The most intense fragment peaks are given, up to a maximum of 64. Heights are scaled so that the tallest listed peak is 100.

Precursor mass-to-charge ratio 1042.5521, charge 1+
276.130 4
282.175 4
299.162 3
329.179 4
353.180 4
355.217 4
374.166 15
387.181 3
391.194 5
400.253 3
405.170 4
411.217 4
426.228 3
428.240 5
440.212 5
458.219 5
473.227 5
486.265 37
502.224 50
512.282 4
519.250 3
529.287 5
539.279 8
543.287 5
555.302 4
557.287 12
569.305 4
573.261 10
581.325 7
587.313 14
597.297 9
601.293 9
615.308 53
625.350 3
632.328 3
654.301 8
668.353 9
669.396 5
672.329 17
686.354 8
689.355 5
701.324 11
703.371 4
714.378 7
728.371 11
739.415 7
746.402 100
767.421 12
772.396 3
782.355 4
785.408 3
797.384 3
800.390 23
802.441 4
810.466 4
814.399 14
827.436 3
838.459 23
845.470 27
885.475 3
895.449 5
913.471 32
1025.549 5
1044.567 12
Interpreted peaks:
* 276.13 = y2 +AW
* 486.27 = y4 +PL
* 615.31 = y5 +E
* 785.41 = y7 +GL
* 428.24 = b5
* 557.29 = b6 +E
* 767.42 = b8 +PL
* 838.46 = b9 +A
* 597.30 = y5-H2O
* 539.28 = b6-H2O
* 400.25 = a5
* 529.29 = a6
* 739.42 = a8
* 810.47 = a9
* 282.18 = int. PLA
* 387.18 = int. SGLE
* 411.22 = int. EPLA
Possible sequences: {"AVSGLEPLAW": "very strong"}
Chemical formula: C49H75N11O14 | Calculated mass: 1041.5495 Da | Mass error: -4.5 ppm | Intensity explained: 28% | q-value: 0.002 | Order not shown by the fragments: A1-S3, G4-L5, P7-L8

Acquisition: The sample was prepared from Homo sapiens. The study maps the HLA class I immunopeptidome of mesothelioma to find candidate vaccine antigens such as cancer-testis antigens, endogenous retrovirus peptides and modified peptides. This deposit holds four pleural effusion cell samples, one per patient with epithelioid mesothelioma, each analysed once; there is no control group. Recorded for this sample: material: pleural effusion cells; clinical group: epithelioid malignant pleural mesothelioma; extract: HLA class I peptides (W6/32 immunoprecipitation). Was there a digestion step? No, the peptides were measured without protease treatment. Instrument: Bruker Daltonics timsTOF series.